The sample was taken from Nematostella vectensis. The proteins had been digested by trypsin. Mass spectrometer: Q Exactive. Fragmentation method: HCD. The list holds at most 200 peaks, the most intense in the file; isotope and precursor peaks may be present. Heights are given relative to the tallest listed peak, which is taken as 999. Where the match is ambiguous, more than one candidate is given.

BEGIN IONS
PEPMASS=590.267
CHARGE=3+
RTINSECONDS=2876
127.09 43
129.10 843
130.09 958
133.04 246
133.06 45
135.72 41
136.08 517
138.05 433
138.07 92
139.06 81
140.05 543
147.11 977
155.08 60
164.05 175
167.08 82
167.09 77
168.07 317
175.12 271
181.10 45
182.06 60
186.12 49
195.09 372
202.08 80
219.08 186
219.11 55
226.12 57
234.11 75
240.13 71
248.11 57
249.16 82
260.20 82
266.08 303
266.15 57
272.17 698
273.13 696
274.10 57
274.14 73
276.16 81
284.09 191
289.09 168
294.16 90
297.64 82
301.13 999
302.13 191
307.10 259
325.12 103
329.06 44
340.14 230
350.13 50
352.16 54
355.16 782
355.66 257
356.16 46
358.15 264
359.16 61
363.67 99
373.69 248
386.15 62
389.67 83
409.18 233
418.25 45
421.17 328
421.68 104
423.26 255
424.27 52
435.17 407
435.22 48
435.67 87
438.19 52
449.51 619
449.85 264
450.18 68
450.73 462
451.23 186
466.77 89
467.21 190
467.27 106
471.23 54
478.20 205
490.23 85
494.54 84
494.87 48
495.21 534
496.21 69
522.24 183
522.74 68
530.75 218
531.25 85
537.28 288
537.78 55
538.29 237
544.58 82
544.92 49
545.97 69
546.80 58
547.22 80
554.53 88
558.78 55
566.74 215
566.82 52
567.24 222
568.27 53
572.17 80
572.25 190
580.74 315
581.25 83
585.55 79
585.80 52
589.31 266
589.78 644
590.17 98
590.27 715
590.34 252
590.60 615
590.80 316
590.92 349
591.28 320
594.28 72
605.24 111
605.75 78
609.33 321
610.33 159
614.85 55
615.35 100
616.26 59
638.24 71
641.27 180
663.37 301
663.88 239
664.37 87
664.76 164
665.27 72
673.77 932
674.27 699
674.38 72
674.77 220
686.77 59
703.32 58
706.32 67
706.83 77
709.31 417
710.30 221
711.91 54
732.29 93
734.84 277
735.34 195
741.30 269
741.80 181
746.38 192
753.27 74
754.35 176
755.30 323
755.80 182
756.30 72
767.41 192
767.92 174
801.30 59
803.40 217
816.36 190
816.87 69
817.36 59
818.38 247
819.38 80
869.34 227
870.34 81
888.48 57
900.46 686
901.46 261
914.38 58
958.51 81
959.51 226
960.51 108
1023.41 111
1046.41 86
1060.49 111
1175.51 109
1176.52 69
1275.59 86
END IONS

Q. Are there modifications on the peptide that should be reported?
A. Affirmative: carbamidomethylation on C7.

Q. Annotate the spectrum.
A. internal-PG-CO (127.09), y(1)-H2O (129.10), y(1)-NH3 (130.09), Imm-C(cam) (133.04), Imm-Y (136.08), y(1) (147.11), internal-PG (155.08), internal-GH-CO (167.09), internal-GH (195.09), b(4)++ (248.11), y(2) (260.20), a(2) (273.13), a(2) isotope (274.14), internal-GHV (294.16), b(5)++ (297.64), b(2) (301.13), b(2) isotope (302.13), b(3)-H2O (340.14), internal-HVD (352.16), b(6)++ (355.16), b(6)++ isotope (355.66), b(6)++ 2nd isotope (356.16), b(3) (358.15), b(3) isotope (359.16), y(6)++ (373.69), internal-GHVD (409.18), y(3) (423.26), y(3) isotope (424.27), b(7)++ (435.17), b(7)++ isotope (435.67), y(8)++ (450.73), y(8)++ isotope (451.23), internal-PGHAD (478.20), y(13)+++ (490.23), b(4) (495.21), b(4) isotope (496.21), y(9)-NH3++ (522.24), y(9)-NH3++ isotope (522.74), y(9)++ (530.75), y(9)++ isotope (531.25), y(14)+++ (544.58), y(14)+++ isotope (544.92), b(10)++ (580.74), prec+++ (590.27), prec+++ isotope (590.60), b(5) (594.28), y(5) (609.33), y(5) isotope (610.33), b(11)++ (616.26), internal-PGHADY (641.27), b(12)-H2O++ (664.76), b(12)-H2O++ isotope (665.27), b(12)++ (673.77), b(12)++ isotope (674.27), b(12)++ 2nd isotope (674.77), y(12)++ (706.32), y(12)++ isotope (706.83), b(6) (709.31), y(13)++ (734.84), y(13)++ isotope (735.34), y(6) (746.38), b(13)++ (755.30), b(13)++ isotope (755.80), b(13)++ 2nd isotope (756.30), y(7) (803.40), y(14)++ (816.36), y(14)++ isotope (816.87), y(14)++ 2nd isotope (817.36), b(7) (869.34), b(7) isotope (870.34), y(8) (900.46), y(8) isotope (901.46), b(9) (1023.41), y(9) (1060.49), y(10) (1175.51), y(10) isotope (1176.52)

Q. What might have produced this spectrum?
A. HYGHVDC(+57.02)PGHADYIK
Posterior probability: 99%
Other candidates: none